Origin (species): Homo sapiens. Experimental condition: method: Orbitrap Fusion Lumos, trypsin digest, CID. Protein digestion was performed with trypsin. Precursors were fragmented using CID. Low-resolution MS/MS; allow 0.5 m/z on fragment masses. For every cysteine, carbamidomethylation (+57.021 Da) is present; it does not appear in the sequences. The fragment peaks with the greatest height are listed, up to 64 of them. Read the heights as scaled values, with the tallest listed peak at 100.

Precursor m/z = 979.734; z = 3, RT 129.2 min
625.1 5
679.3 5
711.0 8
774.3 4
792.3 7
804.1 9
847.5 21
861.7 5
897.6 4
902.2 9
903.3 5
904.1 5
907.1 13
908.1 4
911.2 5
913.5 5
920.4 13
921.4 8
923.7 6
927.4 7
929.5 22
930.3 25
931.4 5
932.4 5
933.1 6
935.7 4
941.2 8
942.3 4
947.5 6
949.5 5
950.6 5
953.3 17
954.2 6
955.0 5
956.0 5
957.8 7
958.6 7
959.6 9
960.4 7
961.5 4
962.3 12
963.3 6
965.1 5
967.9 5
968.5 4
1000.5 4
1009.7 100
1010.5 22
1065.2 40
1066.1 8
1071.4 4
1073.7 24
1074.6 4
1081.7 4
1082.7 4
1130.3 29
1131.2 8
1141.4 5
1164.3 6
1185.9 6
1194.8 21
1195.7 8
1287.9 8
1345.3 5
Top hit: CSDGEELQ(deam)GPGLSWGDFGDWSDHCPK (prob. 0.45)
Explained peaks: [(804.1, "y13++"), (847.5, "y14++"), (902.2, "b8-H2O+"), (904.1, "y15++"), (920.4, "b8+"), (921.4, "b8+ iso1"), (929.5, "y7+"), (1009.7, "y18++"), (1065.2, "y19-H2O++"), (1130.3, "y20++")]